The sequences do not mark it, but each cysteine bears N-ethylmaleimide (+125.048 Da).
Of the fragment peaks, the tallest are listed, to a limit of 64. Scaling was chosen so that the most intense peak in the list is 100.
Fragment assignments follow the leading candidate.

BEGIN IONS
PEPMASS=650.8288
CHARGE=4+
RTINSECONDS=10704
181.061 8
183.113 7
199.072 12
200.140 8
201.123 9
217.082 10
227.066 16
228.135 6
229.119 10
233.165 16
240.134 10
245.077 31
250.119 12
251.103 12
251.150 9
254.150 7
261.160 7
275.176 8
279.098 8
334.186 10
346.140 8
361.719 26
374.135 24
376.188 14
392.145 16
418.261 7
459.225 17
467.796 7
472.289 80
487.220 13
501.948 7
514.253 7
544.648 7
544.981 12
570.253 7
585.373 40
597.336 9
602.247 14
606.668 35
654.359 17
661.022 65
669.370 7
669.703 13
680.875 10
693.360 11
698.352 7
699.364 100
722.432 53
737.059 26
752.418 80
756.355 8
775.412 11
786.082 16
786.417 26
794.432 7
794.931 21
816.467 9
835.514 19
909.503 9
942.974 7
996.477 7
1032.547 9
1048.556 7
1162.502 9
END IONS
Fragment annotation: y(19)+++ = 699.364, y(14)++ = 752.418, y(4) = 472.289, y(18)+++ = 661.022, y(6) = 722.432, y(5) = 585.373, y(17)+++ = 606.668, b(2) = 245.077, y(6)++ = 361.719, y(21)+++ isotope = 786.417, y(20)+++ = 737.059, b(3)-H2O = 374.135, y(7) = 835.514, y(12)++ = 654.359, int FL-CO = 233.165, b(2)-H2O = 227.066, b(3) = 392.145, y(21)+++ = 786.082, b(5)-H2O = 602.247, int DFL = 376.188, b(4)-H2O = 487.220, y(15)+++ isotope = 544.981, int DY-CO = 251.103, int LD = 229.119, a(2) = 217.082, int LH = 251.150, int TV = 201.123, y(15)++ = 816.467, y(11)++ = 597.336, y(17)++ = 909.503, int DY = 279.098, y(7)++ = 418.261, y(15)+++ = 544.648, int TV-H2O = 183.113, y(14)+++ = 501.948, int PVNSGD = 570.253, int FL = 261.160, y(8)++ = 467.796, y(4)-NH3++ = 228.135
Leading candidate: EDFLDYGEKPVNSGDVLHLPTVR (prob. 99%)
Modifications: none
Protein match: Intermembrane lipid transfer protein Vps13 (Vps13, A1Z713)
Neutral mass: 2599.286 Da
Order not fixed by the main ion series: E1-D2, G7-E8, P10-V11, S13-D15, P20-R23

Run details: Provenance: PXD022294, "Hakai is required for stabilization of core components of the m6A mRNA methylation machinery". The sample derives from Drosophila melanogaster. Sample details: strain: S2R+; material: cells; genotype: control knockdown (lacZ dsRNA). The proteins underwent trypsin digestion. Instrument and fragmentation method: Q Exactive Plus, HCD.